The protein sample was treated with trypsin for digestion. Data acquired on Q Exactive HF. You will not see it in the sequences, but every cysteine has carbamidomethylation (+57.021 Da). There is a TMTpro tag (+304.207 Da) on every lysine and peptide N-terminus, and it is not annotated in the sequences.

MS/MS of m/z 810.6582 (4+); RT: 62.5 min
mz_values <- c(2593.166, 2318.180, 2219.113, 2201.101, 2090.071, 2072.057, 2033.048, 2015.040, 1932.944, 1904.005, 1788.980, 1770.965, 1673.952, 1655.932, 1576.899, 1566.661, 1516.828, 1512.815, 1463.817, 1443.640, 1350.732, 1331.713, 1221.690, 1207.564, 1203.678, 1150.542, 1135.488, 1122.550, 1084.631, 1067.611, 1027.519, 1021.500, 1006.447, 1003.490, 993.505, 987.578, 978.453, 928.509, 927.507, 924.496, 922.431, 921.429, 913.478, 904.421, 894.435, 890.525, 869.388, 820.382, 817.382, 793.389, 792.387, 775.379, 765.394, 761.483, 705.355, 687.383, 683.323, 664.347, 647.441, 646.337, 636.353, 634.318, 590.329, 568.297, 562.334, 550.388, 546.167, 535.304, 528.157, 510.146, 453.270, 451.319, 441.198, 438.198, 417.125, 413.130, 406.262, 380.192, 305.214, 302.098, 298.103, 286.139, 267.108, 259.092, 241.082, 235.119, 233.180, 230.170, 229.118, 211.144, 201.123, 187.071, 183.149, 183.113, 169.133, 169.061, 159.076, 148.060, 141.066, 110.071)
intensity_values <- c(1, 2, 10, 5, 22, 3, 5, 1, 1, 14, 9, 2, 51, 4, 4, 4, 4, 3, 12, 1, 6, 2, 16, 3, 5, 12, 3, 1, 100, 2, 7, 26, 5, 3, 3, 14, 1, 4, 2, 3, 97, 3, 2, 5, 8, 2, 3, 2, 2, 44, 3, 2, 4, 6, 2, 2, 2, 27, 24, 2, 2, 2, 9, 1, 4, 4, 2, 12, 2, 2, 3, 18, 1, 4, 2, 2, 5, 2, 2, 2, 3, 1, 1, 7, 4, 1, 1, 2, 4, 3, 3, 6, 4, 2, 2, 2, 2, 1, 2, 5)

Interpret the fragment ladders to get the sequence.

A neutral mass of 3238.604 Da follows from the precursor at m/z 810.6582 with charge 4+.

y series, read from the C-terminus, starting from water plus a proton (19.018):
y1 451.319: +432.301 = K(+304.21)
y2 550.388: +99.069 = V
y3 647.441: +97.053 = P
y4 761.483: +114.042 = N
y5 890.525: +129.042 = E
y6 987.578: +97.053 = P
y7 1084.631: +97.053 = P
y8 1221.690: +137.059 = H
y9 1350.732: +129.042 = E
y10 1463.817: +113.085 = L/I
y11 1576.899: +113.082 = L/I
y12 1673.952: +97.053 = P
y13 1788.980: +115.028 = D
y14 1904.005: +115.025 = D
y15 2033.048: +129.043 = E
y16 2090.071: +57.023 = G
y17 2219.113: +129.042 = E
y18 2318.180: +99.067 = V
From the final y ion to the whole peptide (MH+): 921.43 = a gap that this step does not resolve

The b series is read from the N-terminus and starts from a proton (1.007):
b1 406.262: +405.255 = T with the terminal +304.21
b2 535.304: +129.042 = E
b3 664.347: +129.043 = E
b4 793.389: +129.042 = E
b5 922.431: +129.042 = E
b6 1021.500: +99.069 = V
b7 1150.542: +129.042 = E
b8 1207.564: +57.022 = G
b? 1566.661: +359.097 = a gap that this step does not resolve
b? 2593.166: +1026.505 = a gap that this step does not resolve
The last b ion falls 628.43 short of MH+ minus water, which corresponds to a gap that this step does not resolve

The peptide that matches is TEEEEVEGEDDPILEHPPENPVK, with a calculated mass of 3238.601 Da. The masses do not tell L from I, so that choice is not read from the ladders.

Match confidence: confident
Fragment ions: 110.071 = immonium H | 159.076 = internal-EG-CO | 169.061 = internal-EG-H2O | 183.149 = internal-PI-CO | 187.071 = internal-EG | 201.123 = internal-EV-CO | 211.144 = internal-PI | 229.118 = internal-EV | 235.119 = internal-HP | 241.082 = internal-EE-H2O | 259.092 = internal-EE | 267.108 = internal-EH | 286.139 = internal-VEG | 302.098 = internal-GED | 305.214 = whole tag | 380.192 = internal-LEH | 406.262 = b1 | 417.125 = internal-GEDD | 438.198 = internal-PPEN | 441.198 = internal-DDPI | 451.319 = y1 | 453.270 = internal-PILE | 535.304 = b2 | 550.388 = y2 | 590.329 = internal-PILEH | 634.318 = internal-PPENPV | 636.353 = a3 | 646.337 = b3-H2O | 647.441 = y3 | 664.347 = b3 | 687.383 = internal-PILEHP | 761.483 = y4 | 765.394 = a4 | 775.379 = b4-H2O | 793.389 = b4 | 890.525 = y5 | 894.435 = a5 | 904.421 = b5-H2O | 922.431 = b5 | 987.578 = y6 | 993.505 = a6 | 1003.490 = b6-H2O | 1021.500 = b6 | 1067.611 = y7-NH3 | 1084.631 = y7 | 1122.550 = a7 | 1150.542 = b7 | 1203.678 = y8-H2O | 1207.564 = b8 | 1221.690 = y8 | 1350.732 = y9 | 1463.817 = y10 | 1566.661 = b11 | 1576.899 = y11 | 1655.932 = y12-H2O | 1673.952 = y12 | 1770.965 = y13-H2O | 1788.980 = y13 | 1904.005 = y14 | 2015.040 = y15-H2O | 2033.048 = y15 | 2072.057 = y16-H2O | 2090.071 = y16 | 2201.101 = y17-H2O | 2219.113 = y17 | 2318.180 = y18 | 2593.166 = b20